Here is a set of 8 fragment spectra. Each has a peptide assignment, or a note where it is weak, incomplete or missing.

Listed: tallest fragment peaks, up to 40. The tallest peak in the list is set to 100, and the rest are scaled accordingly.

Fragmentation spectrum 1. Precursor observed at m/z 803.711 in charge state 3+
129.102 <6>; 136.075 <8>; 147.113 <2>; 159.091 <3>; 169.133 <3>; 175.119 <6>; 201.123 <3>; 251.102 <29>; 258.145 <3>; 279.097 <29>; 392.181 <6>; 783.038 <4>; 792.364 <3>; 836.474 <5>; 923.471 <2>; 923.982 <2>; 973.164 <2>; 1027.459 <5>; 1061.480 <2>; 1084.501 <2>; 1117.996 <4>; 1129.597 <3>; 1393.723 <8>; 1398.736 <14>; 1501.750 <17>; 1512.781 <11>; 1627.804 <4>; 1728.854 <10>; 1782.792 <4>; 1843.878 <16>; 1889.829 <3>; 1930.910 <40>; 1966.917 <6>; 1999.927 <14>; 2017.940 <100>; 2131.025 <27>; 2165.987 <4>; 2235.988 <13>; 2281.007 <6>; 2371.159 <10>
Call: DYLSSDTDNPTASH[Carbamidomethyl]LFAEQLK
ID confidence: tentative
Close rivals: DYLSSDTDNPTASHLFAE[Carbamidomethyl]QLK (doubtful)
The site of the modification is ambiguous.
Matched peaks for the leading candidate:
  129.102 y(1)-H2O
  136.075 immonium Y
  147.113 y(1)
  201.123 int(LS)
  251.102 a(2)
  279.097 b(2)
  392.181 b(3)
  1129.597 y(9)
  1398.736 y(12)
  1512.781 y(13)
  1627.804 y(14)
  1728.854 y(15)
  1843.878 y(16)
  1930.910 y(17)
  1999.927 y(18)-H2O
  2017.940 y(18)
  2131.025 y(19)

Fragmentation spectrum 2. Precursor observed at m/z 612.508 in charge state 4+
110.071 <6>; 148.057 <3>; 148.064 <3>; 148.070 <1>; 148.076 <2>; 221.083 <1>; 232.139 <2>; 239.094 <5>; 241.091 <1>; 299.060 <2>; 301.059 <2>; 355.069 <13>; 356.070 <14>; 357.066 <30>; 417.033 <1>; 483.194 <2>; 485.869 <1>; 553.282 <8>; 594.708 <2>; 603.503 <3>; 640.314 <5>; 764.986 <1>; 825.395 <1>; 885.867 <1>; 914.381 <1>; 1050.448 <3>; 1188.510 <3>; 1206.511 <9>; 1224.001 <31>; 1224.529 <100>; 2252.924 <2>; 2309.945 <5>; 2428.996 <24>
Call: HGSGSGHSSSHGQH[Carbamidomethyl]GSGSSYSYSR
ID confidence: doubtful
Close rivals: HGSGSGHSSSH[Carbamidomethyl]GQHGSGSSYSYSR (doubtful); HGSGSGH[Carbamidomethyl]SSSHGQHGSGSSYSYSR (doubtful)
The site of the modification is ambiguous.
Matched peaks for the leading candidate:
  110.071 immonium H
  483.194 b(6)
  914.381 y(17)^2
  1050.448 y(10)
  1224.001 prec^2
  2252.924 y(22)
  2309.945 y(23)

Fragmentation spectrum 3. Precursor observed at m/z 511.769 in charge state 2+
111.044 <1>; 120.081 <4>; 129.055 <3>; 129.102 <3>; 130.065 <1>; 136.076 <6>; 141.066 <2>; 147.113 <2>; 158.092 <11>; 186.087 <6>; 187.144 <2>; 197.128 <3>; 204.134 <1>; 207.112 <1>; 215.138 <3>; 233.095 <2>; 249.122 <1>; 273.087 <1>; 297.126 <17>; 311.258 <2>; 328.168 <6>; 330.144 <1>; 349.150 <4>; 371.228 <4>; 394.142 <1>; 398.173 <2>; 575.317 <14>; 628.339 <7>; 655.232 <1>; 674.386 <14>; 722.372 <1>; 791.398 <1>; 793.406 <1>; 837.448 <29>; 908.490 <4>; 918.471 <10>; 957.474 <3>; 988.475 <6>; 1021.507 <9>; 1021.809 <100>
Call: NAYVWT[Formyl]LK
ID confidence: fairly confident
Close rivals: none in contention
Matched peaks:
  129.102 y(1)-H2O
  136.076 immonium Y
  147.113 y(1)
  158.092 a(2)
  186.087 b(2)
  349.150 b(3)
  371.228 y(3)-H2O
  575.317 y(4)
  674.386 y(5)
  837.448 y(6)
  908.490 y(7)

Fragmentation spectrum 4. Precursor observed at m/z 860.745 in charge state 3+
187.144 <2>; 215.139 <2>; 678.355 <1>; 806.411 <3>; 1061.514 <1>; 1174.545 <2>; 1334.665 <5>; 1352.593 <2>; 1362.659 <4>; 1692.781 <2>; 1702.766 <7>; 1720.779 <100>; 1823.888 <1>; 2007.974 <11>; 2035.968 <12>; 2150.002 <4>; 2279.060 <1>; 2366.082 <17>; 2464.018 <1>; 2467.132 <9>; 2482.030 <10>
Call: ITSENPDEGFKPSSGT[Formyl]VQELNFR
ID confidence: doubtful
Close rivals: ITSENPDEGFKPS[Formyl]SGTVQELNFR (doubtful); ITSENPDEGFKPSS[Formyl]GTVQELNFR (doubtful); ITS[Formyl]ENPDEGFKPSSGTVQELNFR (doubtful)
The site of the modification is ambiguous.
Matched peaks for the leading candidate:
  187.144 a(2)
  215.139 b(2)
  678.355 y(5)
  806.411 y(6)
  1174.545 y(21)-H2O^2
  1362.659 y(12)
  1823.888 y(16)
  2035.968 y(18)
  2150.002 y(19)
  2279.060 y(20)
  2366.082 y(21)
  2467.132 y(22)

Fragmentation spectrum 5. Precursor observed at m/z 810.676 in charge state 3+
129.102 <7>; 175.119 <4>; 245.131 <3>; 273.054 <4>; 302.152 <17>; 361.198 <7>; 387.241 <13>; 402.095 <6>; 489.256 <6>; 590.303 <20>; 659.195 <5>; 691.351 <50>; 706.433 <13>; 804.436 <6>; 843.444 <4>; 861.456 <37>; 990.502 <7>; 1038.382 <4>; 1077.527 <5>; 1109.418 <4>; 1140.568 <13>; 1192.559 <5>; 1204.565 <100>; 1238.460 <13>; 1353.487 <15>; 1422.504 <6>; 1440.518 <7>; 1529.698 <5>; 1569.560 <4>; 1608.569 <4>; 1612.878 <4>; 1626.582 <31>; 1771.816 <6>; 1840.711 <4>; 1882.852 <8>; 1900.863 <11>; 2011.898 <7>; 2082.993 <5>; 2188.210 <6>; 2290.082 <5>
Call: C[Pyro-carbamidomethyl]EEQEELHAEDSEGLTTQWR
ID confidence: leaning
Close rivals: none in contention
Matched peaks:
  175.119 y(1)
  245.131 y(3)^2
  273.054 b(2)
  361.198 y(2)
  402.095 b(3)
  489.256 y(3)
  590.303 y(4)
  659.195 b(5)
  691.351 y(5)
  804.436 y(6)
  843.444 y(7)-H2O
  861.456 y(7)
  990.502 y(8)
  1038.382 b(8)
  1077.527 y(9)
  1109.418 b(9)
  1192.559 y(10)
  1238.460 b(10)
  1353.487 b(11)
  1422.504 b(12)-H2O
  1440.518 b(12)
  1529.698 y(13)
  1569.560 b(13)
  1608.569 b(14)-H2O
  1626.582 b(14)
  1771.816 y(15)
  1840.711 b(16)
  1882.852 y(16)-H2O
  1900.863 y(16)
  2011.898 y(17)-NH3

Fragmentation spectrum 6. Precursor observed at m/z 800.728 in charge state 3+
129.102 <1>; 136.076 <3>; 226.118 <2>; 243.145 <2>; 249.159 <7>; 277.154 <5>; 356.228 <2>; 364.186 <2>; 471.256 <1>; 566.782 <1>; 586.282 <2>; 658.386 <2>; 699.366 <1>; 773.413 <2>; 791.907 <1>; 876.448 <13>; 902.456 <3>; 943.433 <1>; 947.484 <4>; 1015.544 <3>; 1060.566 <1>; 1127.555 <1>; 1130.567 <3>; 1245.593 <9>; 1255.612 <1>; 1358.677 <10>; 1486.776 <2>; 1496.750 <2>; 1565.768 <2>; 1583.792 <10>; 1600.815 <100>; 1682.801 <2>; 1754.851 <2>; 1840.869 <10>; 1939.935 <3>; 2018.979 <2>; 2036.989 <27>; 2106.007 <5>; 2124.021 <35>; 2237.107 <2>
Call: YLSPVSAEGAQGGTIAPMTGTIEK, carrying a sodium ion in place of a proton (+21.982 Da) at an undetermined site
ID confidence: tentative
Close rivals: none in contention
Matched peaks:
  129.102 y(1)-H2O
  136.076 immonium Y
  249.159 a(2)
  277.154 b(2)
  364.186 b(3)
  876.448 y(8)
  947.484 y(9)
  1060.566 y(10)
  1682.801 y(17)
  1840.869 y(19)
  1939.935 y(20)
  2018.979 y(21)-H2O
  2036.989 y(21)
  2106.007 y(22)-H2O
  2124.021 y(22)
  2237.107 y(23)

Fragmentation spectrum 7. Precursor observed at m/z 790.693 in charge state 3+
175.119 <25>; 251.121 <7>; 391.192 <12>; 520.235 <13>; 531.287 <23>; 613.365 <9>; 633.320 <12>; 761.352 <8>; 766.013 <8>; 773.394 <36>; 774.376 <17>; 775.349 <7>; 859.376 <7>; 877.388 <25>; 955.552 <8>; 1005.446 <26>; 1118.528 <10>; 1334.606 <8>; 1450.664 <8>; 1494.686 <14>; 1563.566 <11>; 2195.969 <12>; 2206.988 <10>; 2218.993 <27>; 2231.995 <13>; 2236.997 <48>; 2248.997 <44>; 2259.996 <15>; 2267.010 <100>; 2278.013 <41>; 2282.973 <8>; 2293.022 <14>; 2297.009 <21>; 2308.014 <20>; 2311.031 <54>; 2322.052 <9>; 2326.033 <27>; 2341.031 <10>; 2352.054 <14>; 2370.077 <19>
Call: IRELETQISELQEDLESER with an iron(III) ion in place of three protons (+52.911 Da) (unlocalised)
ID confidence: tentative
Close rivals: none in contention
Matched peaks:
  175.119 y(1)
  391.192 y(3)
  520.235 y(4)
  633.320 y(5)
  859.376 y(7)-H2O
  877.388 y(7)
  1005.446 y(8)
  1118.528 y(9)
  1334.606 y(11)

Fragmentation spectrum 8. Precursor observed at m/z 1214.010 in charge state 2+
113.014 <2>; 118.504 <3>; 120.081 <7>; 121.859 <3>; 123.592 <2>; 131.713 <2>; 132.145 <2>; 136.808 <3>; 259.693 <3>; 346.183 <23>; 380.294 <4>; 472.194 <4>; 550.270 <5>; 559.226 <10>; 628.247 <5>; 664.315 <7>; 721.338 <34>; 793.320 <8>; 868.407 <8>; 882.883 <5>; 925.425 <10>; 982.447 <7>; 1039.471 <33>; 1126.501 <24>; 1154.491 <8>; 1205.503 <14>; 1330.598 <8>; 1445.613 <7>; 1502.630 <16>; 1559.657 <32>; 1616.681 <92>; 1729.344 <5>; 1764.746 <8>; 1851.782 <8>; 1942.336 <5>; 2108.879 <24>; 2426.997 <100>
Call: GGGFGGGSSFGGGS[Formyl]GFSGGGFGGGGFGGGR
ID confidence: fairly confident
Close rivals: none in contention
Matched peaks:
  120.081 immonium F
  346.183 y(4)
  472.194 b(7)-H2O
  550.270 y(6)
  559.226 b(8)-H2O
  664.315 y(8)
  721.338 y(9)
  793.320 b(10)-H2O
  868.407 y(10)
  925.425 y(11)
  982.447 y(12)
  1039.471 y(13)
  1126.501 y(14)
  1205.503 prec-NH3^2
  1330.598 y(16)
  1445.613 y(17)
  1502.630 y(18)
  1559.657 y(19)
  1616.681 y(20)
  2108.879 y(26)
  2426.997 prec

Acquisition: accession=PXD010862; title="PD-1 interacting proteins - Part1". The specimen is from Mus musculus. The study identifies proteins interacting with the coinhibitory receptor PD-1 in primary mouse CD4+ effector T cells by affinity purification of endogenously Twin-Strep-tagged PD-1 followed by mass spectrometry. Cells from PD-1-OST knock-in mice and from wild-type control mice were left unstimulated or treated with pervanadate for 2, 5 or 15 min, in three independent biological replicates. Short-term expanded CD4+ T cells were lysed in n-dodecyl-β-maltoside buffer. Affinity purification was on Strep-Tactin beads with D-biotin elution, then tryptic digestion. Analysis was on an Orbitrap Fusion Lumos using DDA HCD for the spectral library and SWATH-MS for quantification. Digest: trypsin. The instrument used was Orbitrap Fusion Lumos. Note that fragments of known charge are reported as if singly charged.